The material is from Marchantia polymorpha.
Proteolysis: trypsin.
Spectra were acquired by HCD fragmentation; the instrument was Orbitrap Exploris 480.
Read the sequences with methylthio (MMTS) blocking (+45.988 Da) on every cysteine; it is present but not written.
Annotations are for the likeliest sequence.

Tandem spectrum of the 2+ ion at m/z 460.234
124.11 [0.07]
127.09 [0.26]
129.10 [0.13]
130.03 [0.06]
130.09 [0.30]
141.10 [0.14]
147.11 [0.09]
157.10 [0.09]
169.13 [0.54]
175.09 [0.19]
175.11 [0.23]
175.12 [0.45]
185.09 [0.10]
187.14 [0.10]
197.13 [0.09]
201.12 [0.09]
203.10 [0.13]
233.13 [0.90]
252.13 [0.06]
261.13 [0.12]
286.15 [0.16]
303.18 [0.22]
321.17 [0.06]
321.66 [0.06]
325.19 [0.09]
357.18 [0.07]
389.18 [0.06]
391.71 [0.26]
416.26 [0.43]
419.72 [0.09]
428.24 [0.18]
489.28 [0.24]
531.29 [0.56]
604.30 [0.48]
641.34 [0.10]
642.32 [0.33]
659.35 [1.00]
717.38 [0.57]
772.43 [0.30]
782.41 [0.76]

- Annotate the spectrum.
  [(175.12, "y1 +R"), (303.18, "y2 +Q"), (416.26, "y3 +I"), (531.29, "y4 +D"), (659.35, "y5 +Q"), (772.43, "y6 +L"), (261.13, "b2 +M[Oxidation]L"), (389.18, "b3 +Q"), (286.15, "y2-NH3"), (641.34, "y5-H2O"), (642.32, "y5-NH3"), (321.17, "y5-H2O²⁺"), (321.66, "y5-NH3²⁺"), (197.13, "b2-CH4SO"), (325.19, "b3-CH4SO"), (233.13, "a2"), (428.24, "precursor-CH4SO²⁺"), (357.18, "internal-LQD")]

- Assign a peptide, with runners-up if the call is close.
  M[Oxidation]LQDIQR
Probability correct: 99%